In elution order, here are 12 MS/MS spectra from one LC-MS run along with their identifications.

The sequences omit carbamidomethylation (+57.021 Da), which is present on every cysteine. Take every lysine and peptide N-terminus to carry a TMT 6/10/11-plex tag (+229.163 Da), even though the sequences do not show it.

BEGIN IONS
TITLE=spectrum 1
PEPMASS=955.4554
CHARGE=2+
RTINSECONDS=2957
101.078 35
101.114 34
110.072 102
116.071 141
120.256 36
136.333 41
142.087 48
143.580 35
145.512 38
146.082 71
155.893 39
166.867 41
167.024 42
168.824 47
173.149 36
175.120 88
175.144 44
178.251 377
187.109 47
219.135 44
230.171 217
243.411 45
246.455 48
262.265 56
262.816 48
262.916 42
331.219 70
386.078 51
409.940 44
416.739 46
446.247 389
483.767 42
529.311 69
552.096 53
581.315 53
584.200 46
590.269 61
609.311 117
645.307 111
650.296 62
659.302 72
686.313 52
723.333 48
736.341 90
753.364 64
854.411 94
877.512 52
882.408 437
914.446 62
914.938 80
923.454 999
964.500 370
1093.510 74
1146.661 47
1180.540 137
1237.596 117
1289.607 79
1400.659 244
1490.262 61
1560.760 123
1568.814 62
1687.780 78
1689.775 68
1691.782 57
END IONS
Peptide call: TDYSGEPNSHATVM(ox)R [99%]
Mass error: +6.5 ppm
Interpreted peaks: 923.454 is prec-CH4SO 2+, 882.408 is b6, 446.247 is b2, 964.500 is y9-CH4SO, 1400.659 is y13-CH4SO, 230.171 is tag ion, 1180.540 is b9, 609.311 is b3, 1237.596 is y12-CH4SO, 110.072 is Imm-H, 854.411 is a6, 736.341 is b12-H2O 2+, 175.120 is y1, 1093.510 is b8, 659.302 is b10 2+, 331.219 is b1, 529.311 is y5-CH4SO, 753.364 is b5, 650.296 is b10-H2O 2+, 581.315 is a3, 686.313 is b11-NH3 2+

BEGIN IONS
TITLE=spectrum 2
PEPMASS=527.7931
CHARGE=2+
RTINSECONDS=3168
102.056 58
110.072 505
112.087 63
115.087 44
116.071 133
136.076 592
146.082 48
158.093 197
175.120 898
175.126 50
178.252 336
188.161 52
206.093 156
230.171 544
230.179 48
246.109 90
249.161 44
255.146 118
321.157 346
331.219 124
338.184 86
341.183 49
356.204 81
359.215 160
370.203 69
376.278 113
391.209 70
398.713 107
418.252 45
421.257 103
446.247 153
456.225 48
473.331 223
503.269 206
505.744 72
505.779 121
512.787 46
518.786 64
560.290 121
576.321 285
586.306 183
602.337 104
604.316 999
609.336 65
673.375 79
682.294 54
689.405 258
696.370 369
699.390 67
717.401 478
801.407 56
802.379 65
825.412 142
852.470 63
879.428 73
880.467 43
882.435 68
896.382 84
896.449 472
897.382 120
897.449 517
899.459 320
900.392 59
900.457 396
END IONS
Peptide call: ESGTIYR [99%]
Mass error: +5.6 ppm
Interpreted peaks: 604.316 is b4, 175.120 is y1, 136.076 is Imm-Y, 230.171 is tag ion, 717.401 is b5, 696.370 is y6, 321.157 is y2-NH3, 576.321 is a4, 689.405 is a5, 503.269 is b3, 158.093 is y1-NH3, 586.306 is b4-H2O, 359.215 is b1, 446.247 is b2, 331.219 is a1, 246.109 is int(SGT), 338.184 is y2, 699.390 is b5-H2O, 609.336 is y5, 518.786 is prec-H2O 2+, 852.470 is a6, 112.087 is Imm-R-NH3, 102.056 is Imm-E, 418.252 is a2, 880.467 is b6

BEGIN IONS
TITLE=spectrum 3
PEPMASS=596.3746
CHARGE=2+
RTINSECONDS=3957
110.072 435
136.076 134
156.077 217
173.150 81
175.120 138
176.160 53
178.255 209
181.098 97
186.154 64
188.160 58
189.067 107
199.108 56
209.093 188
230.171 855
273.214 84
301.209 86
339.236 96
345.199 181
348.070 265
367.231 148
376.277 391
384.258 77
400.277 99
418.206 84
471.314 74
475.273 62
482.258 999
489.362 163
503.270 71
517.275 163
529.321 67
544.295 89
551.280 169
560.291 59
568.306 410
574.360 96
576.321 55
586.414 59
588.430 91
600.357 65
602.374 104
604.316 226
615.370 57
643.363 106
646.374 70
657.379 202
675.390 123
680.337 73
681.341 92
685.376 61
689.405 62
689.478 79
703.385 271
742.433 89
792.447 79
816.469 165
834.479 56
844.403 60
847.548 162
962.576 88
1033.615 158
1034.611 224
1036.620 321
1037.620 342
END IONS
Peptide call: DGTTVIK [99%]
Mass error: +5.9 ppm
Interpreted peaks: 230.171 is tag ion, 376.277 is y1, 703.385 is b5, 604.316 is b4, 345.199 is b1, 816.469 is b6, 489.362 is y2, 847.548 is y6, 675.390 is a5, 588.430 is y3, 689.478 is y4, 503.270 is b3, 475.273 is a3, 685.376 is b5-H2O, 576.321 is a4

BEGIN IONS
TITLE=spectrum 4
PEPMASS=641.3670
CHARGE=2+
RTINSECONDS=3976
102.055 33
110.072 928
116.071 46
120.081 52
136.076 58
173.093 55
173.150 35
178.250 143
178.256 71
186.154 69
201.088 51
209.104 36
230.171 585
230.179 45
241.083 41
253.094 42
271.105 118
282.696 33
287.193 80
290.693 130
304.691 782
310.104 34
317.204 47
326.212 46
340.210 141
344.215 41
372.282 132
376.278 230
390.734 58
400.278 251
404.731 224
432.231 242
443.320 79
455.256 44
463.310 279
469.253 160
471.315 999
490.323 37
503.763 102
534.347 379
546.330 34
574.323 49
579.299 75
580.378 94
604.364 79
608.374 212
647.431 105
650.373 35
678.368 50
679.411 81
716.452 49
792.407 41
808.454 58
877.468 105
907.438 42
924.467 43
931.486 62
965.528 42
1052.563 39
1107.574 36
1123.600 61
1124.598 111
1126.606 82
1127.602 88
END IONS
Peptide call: SDFVNNK [90%]
Mass error: +5.0 ppm
Interpreted peaks: 230.171 is tag ion, 432.231 is b2, 376.278 is y1, 604.364 is y3, 579.299 is b3, 120.081 is Imm-F, 678.368 is b4, 317.204 is b1, 965.528 is y6, 792.407 is b5, 490.323 is y2, 650.373 is a4

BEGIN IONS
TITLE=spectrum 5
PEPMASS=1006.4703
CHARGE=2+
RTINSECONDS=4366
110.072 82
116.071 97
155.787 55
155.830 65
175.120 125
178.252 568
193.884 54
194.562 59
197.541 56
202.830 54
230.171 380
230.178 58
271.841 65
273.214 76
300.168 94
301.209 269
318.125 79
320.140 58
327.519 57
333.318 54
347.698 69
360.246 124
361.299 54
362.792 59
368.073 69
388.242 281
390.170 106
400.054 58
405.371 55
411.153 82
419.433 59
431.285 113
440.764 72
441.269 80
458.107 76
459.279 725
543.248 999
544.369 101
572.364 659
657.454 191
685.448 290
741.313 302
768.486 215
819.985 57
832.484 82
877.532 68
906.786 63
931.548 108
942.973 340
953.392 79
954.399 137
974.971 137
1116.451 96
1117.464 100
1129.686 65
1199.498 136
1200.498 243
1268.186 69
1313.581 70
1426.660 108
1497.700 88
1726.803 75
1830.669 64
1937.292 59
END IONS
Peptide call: ASALIM(ox)YPDM(ox)DHACR [99%]
Mass error: +4.8 ppm
Interpreted peaks: 543.248 is y4, 459.279 is b3, 572.364 is b4, 230.171 is tag ion, 741.313 is y6-CH4SO, 685.448 is b5, 388.242 is b2, 301.209 is b1, 768.486 is b6-CH4SO, 657.454 is a5, 175.120 is y1, 360.246 is a2, 431.285 is a3, 931.548 is b7-CH4SO, 544.369 is a4, 1117.464 is y9-CH4SO M+1, 1116.451 is y9-CH4SO, 110.072 is Imm-H, 832.484 is b6, 441.269 is b3-H2O, 318.125 is y2-NH3, 953.392 is y8-CH4SO, 273.214 is a1

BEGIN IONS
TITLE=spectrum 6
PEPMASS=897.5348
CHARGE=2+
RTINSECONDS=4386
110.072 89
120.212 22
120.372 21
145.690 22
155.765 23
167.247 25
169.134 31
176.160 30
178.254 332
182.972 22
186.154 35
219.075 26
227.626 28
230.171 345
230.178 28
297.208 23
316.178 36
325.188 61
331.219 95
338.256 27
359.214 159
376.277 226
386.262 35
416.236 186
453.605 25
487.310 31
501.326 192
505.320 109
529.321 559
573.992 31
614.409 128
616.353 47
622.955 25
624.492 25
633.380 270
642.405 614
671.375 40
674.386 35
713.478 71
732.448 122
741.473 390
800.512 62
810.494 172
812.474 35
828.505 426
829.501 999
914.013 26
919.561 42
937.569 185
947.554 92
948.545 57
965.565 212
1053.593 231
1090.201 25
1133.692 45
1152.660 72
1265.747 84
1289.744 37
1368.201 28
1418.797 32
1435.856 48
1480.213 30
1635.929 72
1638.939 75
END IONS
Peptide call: EGLLVSHPVQEK [99%]
Mass error: +5.4 ppm
Interpreted peaks: 829.501 is y5, 642.405 is b4, 529.321 is b3, 828.505 is b6, 741.473 is b5, 230.171 is tag ion, 633.380 is y3, 1053.593 is y7, 376.277 is y1, 965.565 is b7, 501.326 is a3, 416.236 is b2, 937.569 is a7, 810.494 is b6-H2O, 359.214 is b1, 614.409 is a4, 732.448 is y4, 505.320 is y2, 331.219 is a1, 947.554 is b7-H2O, 110.072 is Imm-H, 1265.747 is y9, 1152.660 is y8, 713.478 is a5, 800.512 is a6, 325.188 is int(PVQ), 948.545 is y6-H2O, 1435.856 is y11, 616.353 is y3-NH3, 1289.744 is b10, 812.474 is y5-NH3, 1418.797 is b11, 487.310 is y2-H2O

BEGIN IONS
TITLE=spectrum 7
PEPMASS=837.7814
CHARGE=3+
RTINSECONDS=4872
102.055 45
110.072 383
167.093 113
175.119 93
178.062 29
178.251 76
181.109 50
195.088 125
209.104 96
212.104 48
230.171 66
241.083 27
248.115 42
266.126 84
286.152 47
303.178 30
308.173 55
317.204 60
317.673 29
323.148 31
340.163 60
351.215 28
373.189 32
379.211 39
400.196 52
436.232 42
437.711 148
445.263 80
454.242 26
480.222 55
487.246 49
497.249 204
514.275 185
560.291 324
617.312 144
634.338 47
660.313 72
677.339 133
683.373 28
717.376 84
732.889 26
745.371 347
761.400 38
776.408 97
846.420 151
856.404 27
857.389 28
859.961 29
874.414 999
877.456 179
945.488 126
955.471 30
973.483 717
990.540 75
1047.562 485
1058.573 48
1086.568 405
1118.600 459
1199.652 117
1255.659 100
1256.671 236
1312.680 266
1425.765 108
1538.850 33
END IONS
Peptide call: SQDGQEVIIGHAGLTVYPNQR [99%]
Mass error: +5.7 ppm
Interpreted peaks: 874.414 is b6, 973.483 is b7, 1047.562 is y9, 1118.600 is y10, 1086.568 is b8, 110.072 is Imm-H, 745.371 is b5, 560.291 is b3, 1312.680 is y12, 1256.671 is b10, 497.249 is y4-NH3, 514.275 is y4, 877.456 is y7, 846.420 is a6, 617.312 is b4, 677.339 is y5, 945.488 is a7, 195.088 is int(GH), 1199.652 is b9, 167.093 is int(GH-CO), 1425.765 is y13, 1255.659 is y11, 776.408 is y6, 209.104 is int(HA), 175.119 is y1, 266.126 is int(GHA), 717.376 is a5, 445.263 is b2, 990.540 is y8, 660.313 is y5-NH3, 230.171 is tag ion, 317.204 is b1, 340.163 is int(PNQ), 308.173 is int(IGH), 400.196 is y3-NH3, 181.109 is int(HA-CO), 1058.573 is a8, 212.104 is int(PN), 286.152 is y2-NH3, 102.055 is Imm-E, 379.211 is int(IGHA), 761.400 is b13 2+, 1538.850 is y14, 323.148 is int(GHAG), 955.471 is b7-H2O, 303.178 is y2, 857.389 is b6-NH3, 856.404 is b6-H2O, 732.889 is b12 2+

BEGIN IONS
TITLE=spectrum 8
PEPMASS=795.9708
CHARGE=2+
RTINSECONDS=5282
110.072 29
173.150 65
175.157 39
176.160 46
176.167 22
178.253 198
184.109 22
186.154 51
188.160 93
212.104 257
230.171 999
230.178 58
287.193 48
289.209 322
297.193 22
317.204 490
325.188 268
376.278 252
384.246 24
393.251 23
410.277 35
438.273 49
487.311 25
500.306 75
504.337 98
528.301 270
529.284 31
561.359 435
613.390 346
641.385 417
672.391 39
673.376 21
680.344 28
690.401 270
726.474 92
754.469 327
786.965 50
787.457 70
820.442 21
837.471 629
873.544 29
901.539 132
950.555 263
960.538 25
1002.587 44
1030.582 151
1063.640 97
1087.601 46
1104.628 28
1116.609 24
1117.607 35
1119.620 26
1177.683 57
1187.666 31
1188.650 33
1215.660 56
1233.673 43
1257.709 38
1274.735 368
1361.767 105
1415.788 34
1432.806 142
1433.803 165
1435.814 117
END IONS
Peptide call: SPNLIFEGQK [99%]
Mass error: +5.5 ppm
Interpreted peaks: 230.171 is tag ion, 837.471 is y5, 317.204 is b1, 561.359 is y3, 641.385 is b4, 1274.735 is y9, 613.390 is a4, 754.469 is b5, 289.209 is a1, 690.401 is y4, 528.301 is b3, 325.188 is int(PNL), 950.555 is y6, 212.104 is int(PN), 376.278 is y1, 1030.582 is b7, 901.539 is b6, 504.337 is y2, 1063.640 is y7, 726.474 is a5, 500.306 is a3, 787.457 is prec-NH3 2+, 1177.683 is y8, 1215.660 is b9, 786.965 is prec-H2O 2+, 438.273 is int(PNLI), 1087.601 is b8, 1002.587 is a7, 672.391 is y4-H2O, 1257.709 is y9-NH3, 1187.666 is a9, 873.544 is a6, 487.311 is y2-NH3, 184.109 is int(PN-CO), 673.376 is y4-NH3, 820.442 is y5-NH3

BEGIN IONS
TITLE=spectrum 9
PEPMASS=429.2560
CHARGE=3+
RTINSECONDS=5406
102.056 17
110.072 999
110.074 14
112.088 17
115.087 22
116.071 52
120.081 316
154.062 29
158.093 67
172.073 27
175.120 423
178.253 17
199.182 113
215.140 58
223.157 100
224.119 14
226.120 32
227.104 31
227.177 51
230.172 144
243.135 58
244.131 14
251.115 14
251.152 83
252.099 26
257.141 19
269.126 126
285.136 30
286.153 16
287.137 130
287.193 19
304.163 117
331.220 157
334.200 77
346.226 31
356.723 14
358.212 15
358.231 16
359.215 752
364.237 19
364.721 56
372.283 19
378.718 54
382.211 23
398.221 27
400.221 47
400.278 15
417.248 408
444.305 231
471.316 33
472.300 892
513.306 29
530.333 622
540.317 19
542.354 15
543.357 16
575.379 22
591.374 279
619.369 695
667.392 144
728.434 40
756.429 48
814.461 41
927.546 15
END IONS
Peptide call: ELFHLIER [99%]
Mass error: +5.3 ppm
Interpreted peaks: 110.072 is Imm-H, 472.300 is b2, 359.215 is b1, 619.369 is b3, 530.333 is y4, 175.120 is y1, 417.248 is y3, 120.081 is Imm-F, 591.374 is a3, 444.305 is a2, 331.220 is a1, 667.392 is y5, 230.172 is tag ion, 287.137 is y2-NH3, 304.163 is y2, 199.182 is int(LI-CO), 223.157 is int(HL-CO), 251.152 is int(HL), 334.200 is y5 2+, 158.093 is y1-NH3, 215.140 is int(IE-CO), 243.135 is int(IE), 378.718 is b4 2+, 227.177 is int(LI), 756.429 is b4, 400.221 is y3-NH3, 814.461 is y6, 728.434 is a4, 285.136 is int(FH), 513.306 is y4-NH3, 398.221 is int(LFH), 364.237 is int(HLI), 257.141 is int(FH-CO), 112.088 is Imm-R-NH3, 102.056 is Imm-E, 286.153 is y2-H2O, 927.546 is y7

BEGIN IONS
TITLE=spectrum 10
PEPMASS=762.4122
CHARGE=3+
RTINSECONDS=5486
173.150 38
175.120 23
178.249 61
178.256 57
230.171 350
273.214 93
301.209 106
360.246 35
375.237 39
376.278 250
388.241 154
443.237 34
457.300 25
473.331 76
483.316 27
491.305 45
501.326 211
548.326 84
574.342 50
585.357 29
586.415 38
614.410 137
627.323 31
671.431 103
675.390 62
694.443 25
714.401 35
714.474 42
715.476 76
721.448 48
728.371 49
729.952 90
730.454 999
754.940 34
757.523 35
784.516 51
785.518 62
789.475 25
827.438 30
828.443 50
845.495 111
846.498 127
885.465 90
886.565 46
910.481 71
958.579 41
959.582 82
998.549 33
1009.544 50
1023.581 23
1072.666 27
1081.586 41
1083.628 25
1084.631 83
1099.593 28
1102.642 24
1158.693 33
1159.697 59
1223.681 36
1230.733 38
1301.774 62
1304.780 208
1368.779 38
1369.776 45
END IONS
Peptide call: LNQENGLTIVM(ox)VTHDISR [90%]
Mass error: +4.4 ppm
Interpreted peaks: 230.171 is tag ion, 885.465 is b6, 910.481 is y8-CH4SO, 1009.544 is y9-CH4SO, 828.443 is b5, 728.371 is y6, 1081.586 is b8-H2O, 375.237 is y3, 1223.681 is y11-CH4SO, 714.401 is b4, 998.549 is b7, 627.323 is y5, 827.438 is y7, 585.357 is b3, 1099.593 is b8, 457.300 is b2, 175.120 is y1

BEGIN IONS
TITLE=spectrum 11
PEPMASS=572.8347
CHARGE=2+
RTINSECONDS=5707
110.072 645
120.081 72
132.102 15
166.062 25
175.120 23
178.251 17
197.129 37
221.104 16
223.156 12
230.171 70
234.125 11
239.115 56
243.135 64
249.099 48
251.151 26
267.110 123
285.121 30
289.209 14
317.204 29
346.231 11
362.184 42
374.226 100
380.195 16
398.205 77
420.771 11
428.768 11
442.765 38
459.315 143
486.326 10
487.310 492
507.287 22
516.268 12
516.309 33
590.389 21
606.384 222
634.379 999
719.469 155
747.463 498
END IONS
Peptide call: SGLFIHEL [99%]
Mass error: +5.0 ppm
Interpreted peaks: 634.379 is b4, 110.072 is Imm-H, 747.463 is b5, 487.310 is b3, 606.384 is a4, 719.469 is a5, 459.315 is a3, 267.110 is int(HE), 374.226 is b2, 398.205 is y3, 120.081 is Imm-F, 230.171 is tag ion, 243.135 is y2-H2O, 239.115 is int(HE-CO), 249.099 is int(HE-H2O), 442.765 is b6 2+, 317.204 is b1, 251.151 is int(IH), 507.287 is b7 2+, 380.195 is y3-H2O, 132.102 is y1, 289.209 is a1, 223.156 is int(IH-CO), 346.231 is a2

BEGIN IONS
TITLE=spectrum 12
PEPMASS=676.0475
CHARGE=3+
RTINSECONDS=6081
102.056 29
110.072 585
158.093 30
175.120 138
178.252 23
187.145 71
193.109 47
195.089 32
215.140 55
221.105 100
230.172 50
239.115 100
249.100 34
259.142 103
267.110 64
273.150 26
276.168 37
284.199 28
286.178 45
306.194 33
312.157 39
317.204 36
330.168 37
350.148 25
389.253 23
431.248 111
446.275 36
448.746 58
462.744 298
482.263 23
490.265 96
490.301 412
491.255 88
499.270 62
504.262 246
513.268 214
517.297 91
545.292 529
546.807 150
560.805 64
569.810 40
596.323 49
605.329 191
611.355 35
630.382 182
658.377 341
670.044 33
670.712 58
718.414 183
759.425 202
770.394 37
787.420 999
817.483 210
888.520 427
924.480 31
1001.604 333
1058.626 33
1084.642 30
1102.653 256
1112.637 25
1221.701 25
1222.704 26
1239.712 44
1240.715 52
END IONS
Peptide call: SNNLEHTLAVIDTITR [99%]
Mass error: +7.4 ppm
Interpreted peaks: 787.420 is b5, 110.072 is Imm-H, 545.292 is b3, 888.520 is y8, 490.301 is y4, 658.377 is b4, 1001.604 is y9, 462.744 is b6 2+, 1102.653 is y10, 504.262 is b7-H2O 2+, 513.268 is b7 2+, 817.483 is y7, 759.425 is a5, 605.329 is y5, 718.414 is y6, 630.382 is a4, 175.120 is y1, 431.248 is b2, 259.142 is y2-NH3, 221.105 is int(HT-H2O), 239.115 is int(HT), 517.297 is a3, 187.145 is int(TL-CO), 267.110 is int(EH), 560.805 is b8-H2O 2+, 215.140 is int(TL), 1240.715 is y11 M+1, 230.172 is tag ion, 596.323 is b9-H2O 2+, 286.178 is int(TLA), 1239.712 is y11, 569.810 is b8 2+, 312.157 is int(IDT-H2O), 330.168 is int(IDT), 276.168 is y2, 770.394 is b5-NH3, 317.204 is b1, 611.355 is y11-H2O 2+, 249.100 is int(EH-H2O), 670.044 is prec-H2O 3+, 924.480 is b6, 1084.642 is y10-H2O, 158.093 is y1-NH3, 102.056 is Imm-E, 284.199 is int(LAV), 1222.704 is y11-H2O M+1, 1221.701 is y11-H2O, 389.253 is y3

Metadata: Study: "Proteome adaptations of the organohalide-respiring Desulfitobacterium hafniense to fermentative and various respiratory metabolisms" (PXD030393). Taxon: Desulfitobacterium hafniense DCB-2. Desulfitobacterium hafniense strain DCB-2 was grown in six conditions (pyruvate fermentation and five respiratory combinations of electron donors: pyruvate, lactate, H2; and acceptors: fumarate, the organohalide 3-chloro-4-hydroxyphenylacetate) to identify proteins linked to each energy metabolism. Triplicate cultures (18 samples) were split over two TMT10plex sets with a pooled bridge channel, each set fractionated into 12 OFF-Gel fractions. Conditions of this sample: strain: DCB-2; material: cells; extract: OFF-Gel peptide fraction; fraction: 05. Enzyme: trypsin. Spectra were acquired by HCD fragmentation; the instrument was Orbitrap Fusion Lumos.